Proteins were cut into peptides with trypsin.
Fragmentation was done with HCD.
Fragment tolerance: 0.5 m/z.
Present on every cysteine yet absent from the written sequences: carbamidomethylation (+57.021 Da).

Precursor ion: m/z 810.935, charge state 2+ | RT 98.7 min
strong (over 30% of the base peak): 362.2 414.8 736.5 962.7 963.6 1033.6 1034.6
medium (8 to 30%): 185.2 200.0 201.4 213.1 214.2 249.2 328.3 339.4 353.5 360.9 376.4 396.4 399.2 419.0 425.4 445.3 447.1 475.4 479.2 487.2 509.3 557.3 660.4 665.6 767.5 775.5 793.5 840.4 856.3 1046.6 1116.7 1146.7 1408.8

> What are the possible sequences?
IVDFLAPEAEYVVR
Conf.: 99%

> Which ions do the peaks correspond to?
a2 at 185.2 | b2 at 213.1 | b3 at 328.3 | b4 at 475.4 | y5 at 665.6 | y6 at 736.5 | y8 at 962.7 | y9 at 1033.6 | y9 isotope at 1034.6 | y10 at 1146.7 | y12 at 1408.8

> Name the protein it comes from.
Adenylosuccinate synthetase (purA, Q9RYB5), residues 19 to 32.